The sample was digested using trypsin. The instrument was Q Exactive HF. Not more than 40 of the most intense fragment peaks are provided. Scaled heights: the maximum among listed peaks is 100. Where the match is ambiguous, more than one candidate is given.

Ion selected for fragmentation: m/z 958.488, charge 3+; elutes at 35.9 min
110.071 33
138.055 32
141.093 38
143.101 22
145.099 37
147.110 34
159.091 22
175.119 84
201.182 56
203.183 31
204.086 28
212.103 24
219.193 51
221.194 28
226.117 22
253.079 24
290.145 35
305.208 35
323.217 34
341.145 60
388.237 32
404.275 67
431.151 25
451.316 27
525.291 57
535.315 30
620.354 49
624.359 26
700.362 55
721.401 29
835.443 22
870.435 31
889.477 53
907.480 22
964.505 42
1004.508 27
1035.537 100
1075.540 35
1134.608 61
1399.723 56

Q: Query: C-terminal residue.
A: R = arginine.

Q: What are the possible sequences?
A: (+304.21)-TVDTWGAVPQDPNLADQHVHNVR [firm, 99%]

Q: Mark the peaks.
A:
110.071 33 H immonium
138.055 32 unknown
141.093 38 unknown
143.101 22 unknown
145.099 37 unknown
147.110 34 unknown
159.091 22 W immonium
175.119 84 y1
201.182 56 unknown
203.183 31 unknown
204.086 28 unknown
212.103 24 int. PN
219.193 51 unknown
221.194 28 unknown
226.117 22 int. PQ
253.079 24 unknown
290.145 35 unknown
305.208 35 unknown
323.217 34 unknown
341.145 60 int. PQD
388.237 32 y3
404.275 67 unknown
431.151 25 unknown
451.316 27 unknown
525.291 57 y4
535.315 30 unknown
620.354 49 b3
624.359 26 y5
700.362 55 y12^2
721.401 29 b4
835.443 22 unknown
870.435 31 y15^2
889.477 53 y7
907.480 22 b5
964.505 42 b6
1004.508 27 y8
1035.537 100 b7
1075.540 35 y9
1134.608 61 b8
1399.723 56 y12

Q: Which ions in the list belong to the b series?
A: b3, b4, b5, b6, b7 and b8.

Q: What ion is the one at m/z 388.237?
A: That's y3 at m/z 388.237, in other words the last 3 residues (NVR), charge 1+.

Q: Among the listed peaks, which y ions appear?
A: y1, y3, y4, y5, y7, y8, y9, y12 and y15.